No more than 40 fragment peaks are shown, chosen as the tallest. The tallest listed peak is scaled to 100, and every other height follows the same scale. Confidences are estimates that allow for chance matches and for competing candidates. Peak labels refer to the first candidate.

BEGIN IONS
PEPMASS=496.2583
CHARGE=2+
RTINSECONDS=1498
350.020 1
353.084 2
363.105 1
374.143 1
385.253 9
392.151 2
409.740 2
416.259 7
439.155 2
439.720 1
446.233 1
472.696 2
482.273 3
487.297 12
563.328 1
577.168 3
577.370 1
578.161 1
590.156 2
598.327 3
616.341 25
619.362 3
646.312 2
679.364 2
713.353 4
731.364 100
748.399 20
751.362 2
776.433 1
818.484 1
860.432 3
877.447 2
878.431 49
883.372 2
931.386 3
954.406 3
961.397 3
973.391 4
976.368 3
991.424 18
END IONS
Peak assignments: {"416.259": "y4+", "487.297": "y5+", "616.341": "y6+", "731.364": "y7+", "878.431": "y8+", "439.720": "y8++", "598.327": "y6-H2O+", "713.353": "y7-H2O+"}
Peptide: LFDEAGALR
How sure: secure
Close rivals: -
Chemical formula: C44H70N12O14
Calculated monoisotopic mass: 990.5134 Da
Mass error: -11.5 ppm
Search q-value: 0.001
Observed mass: 990.502 Da

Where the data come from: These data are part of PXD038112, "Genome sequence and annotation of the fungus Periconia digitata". The sample was prepared from Periconia digitata. Sample details: strain: Y3 (CNCM I-4278); material: mycelium. Enzyme: trypsin. The mass spectrometer used for acquisition was timsTOF Pro.